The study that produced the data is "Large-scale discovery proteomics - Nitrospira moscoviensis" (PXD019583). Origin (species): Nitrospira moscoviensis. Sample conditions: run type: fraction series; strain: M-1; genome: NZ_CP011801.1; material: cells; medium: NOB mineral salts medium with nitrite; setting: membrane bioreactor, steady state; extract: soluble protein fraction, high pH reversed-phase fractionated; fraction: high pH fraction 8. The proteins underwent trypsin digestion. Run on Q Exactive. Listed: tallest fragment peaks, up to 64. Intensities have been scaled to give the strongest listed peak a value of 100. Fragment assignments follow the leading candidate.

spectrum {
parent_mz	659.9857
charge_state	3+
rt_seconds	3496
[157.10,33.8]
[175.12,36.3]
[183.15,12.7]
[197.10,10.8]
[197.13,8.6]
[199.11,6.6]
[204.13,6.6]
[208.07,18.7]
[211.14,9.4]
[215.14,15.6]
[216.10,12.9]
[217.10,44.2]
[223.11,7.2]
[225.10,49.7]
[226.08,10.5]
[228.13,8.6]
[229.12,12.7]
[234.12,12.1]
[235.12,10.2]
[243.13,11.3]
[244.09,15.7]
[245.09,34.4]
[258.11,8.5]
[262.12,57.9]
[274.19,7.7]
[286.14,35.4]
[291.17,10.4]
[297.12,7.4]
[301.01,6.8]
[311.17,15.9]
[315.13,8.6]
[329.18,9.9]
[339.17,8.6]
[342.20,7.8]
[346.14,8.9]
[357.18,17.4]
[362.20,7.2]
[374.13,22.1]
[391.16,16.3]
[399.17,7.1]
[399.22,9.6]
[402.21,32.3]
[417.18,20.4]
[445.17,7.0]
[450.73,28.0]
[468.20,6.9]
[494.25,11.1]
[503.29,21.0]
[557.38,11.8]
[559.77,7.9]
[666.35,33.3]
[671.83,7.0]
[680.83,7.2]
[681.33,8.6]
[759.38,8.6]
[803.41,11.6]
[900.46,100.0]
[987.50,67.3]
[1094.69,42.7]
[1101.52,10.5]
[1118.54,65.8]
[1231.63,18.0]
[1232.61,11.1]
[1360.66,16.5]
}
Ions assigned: 175.12 is y1 +R, 274.19 is y2 +V, 503.29 is y4 +TQ, 666.35 is y5 +Y, 803.41 is y6 +H, 402.21 is y6(2+), 900.46 is y7 +P, 450.73 is y7(2+), 987.50 is y8 +S, 494.25 is y8(2+), 1118.54 is y9 +M, 559.77 is y9(2+), 1231.63 is y10 +I, 1360.66 is y11 +E, 680.83 is y11(2+), 262.12 is b2 +FN, 391.16 is b3 +E, 671.83 is y11-H2O(2+), 245.09 is b2-NH3, 374.13 is b3-NH3, 445.17 is b4-NH3, 234.12 is a2, 157.10 is internal-GV, 215.14 is internal-EI-CO, 216.10 is internal-NE-CO, 226.08 is internal-NE-H2O, 228.13 is internal-QV, 229.12 is internal-VE, 235.12 is internal-PH, 243.13 is internal-EI, 244.09 is internal-NE, 258.11 is internal-EAG, 286.14 is internal-GVE, 297.12 is internal-NEA-H2O, 311.17 is internal-TQV-H2O, 315.13 is internal-NEA, 329.18 is internal-TQV, 342.20 is internal-VEI, 357.18 is internal-EAGV, 399.22 is internal-GVEI, 681.33 is y11(2+) M+1
Best match: FNEAGVEIMSPHYTQVR
Conf.: 0.99
Lower-ranked matches: none close
Calculated monoisotopic mass: 1976.9414 Da
Mass error: -3.1 ppm
Matched intensity: 72%
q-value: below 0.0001
Protein: Putative Small-conductance mechanosensitive channel MscS (NITMOv2_2519, A0A0K2GEC1)
Location: 500-516
Organism: Nitrospira moscoviensis